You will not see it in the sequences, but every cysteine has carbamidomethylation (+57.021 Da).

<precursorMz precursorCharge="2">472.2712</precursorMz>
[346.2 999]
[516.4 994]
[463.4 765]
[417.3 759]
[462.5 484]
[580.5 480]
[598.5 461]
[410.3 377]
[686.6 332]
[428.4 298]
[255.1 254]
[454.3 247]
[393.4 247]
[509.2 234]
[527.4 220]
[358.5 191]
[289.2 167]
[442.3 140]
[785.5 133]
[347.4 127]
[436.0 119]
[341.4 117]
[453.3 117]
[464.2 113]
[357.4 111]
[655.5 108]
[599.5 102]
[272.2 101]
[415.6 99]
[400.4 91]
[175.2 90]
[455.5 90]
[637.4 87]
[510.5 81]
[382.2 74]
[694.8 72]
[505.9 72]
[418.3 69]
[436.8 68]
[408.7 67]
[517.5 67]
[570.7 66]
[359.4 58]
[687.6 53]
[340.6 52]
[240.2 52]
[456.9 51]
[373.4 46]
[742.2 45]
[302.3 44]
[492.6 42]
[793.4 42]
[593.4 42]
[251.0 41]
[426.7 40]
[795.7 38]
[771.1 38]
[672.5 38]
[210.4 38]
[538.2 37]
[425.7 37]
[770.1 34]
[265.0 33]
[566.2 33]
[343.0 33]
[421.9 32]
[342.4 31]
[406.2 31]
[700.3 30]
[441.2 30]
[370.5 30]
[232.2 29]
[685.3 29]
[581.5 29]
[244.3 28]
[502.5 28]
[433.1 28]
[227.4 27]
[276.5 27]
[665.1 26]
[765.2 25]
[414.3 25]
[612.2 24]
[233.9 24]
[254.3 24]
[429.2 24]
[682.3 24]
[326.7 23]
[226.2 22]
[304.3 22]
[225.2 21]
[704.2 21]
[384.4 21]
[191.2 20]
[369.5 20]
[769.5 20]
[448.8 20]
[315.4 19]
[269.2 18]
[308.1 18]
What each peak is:
| m/z | ion |
|---|---|
| 175.2 | y1 +R |
| 232.2 | y2 +G |
| 289.2 | y3 +G |
| 346.2 | y4 +G |
| 417.3 | y5 +A |
| 516.4 | y6 +V |
| 686.6 | y8 +GI |
| 785.5 | y9 +V |
| 393.4 | y9^2 |
| 428.4 | b5 |
| 527.4 | b6 +V |
| 598.5 | b7 +A |
| 655.5 | b8 +G |
| 769.5 | b10 +GG |
| 272.2 | y3-NH3 |
| 240.2 | b3-H2O |
| 410.3 | b5-H2O |
| 637.4 | b8-H2O |
| 463.4 | p-H2O^2 |
| 418.3 | y5 13C |
| 429.2 | b5 13C |
| 517.5 | y6 13C |
| 599.5 | b7 13C |
| 687.6 | y8 13C |
Assignment: GTVGIVAGGGR (99%)
Modified residues: none | Formula: C39H70N14O13 | Calculated monoisotopic mass: 942.5247 Da | Precursor mass error: +3.4 ppm | Bonds covered: 8 of 10 | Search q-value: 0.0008 | Protein's organism: Serendipita vermifera | Measured neutral mass: 942.528 Da

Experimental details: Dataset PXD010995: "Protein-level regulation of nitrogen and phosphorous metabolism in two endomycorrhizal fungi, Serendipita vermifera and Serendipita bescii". The sample was prepared from Serendipita vermifera MAFF 305830. The sample: method: 2D LC-MS/MS, LTQ Orbitrap. enzyme=trypsin. Low-resolution MS/MS; allow 0.5 m/z on fragment masses.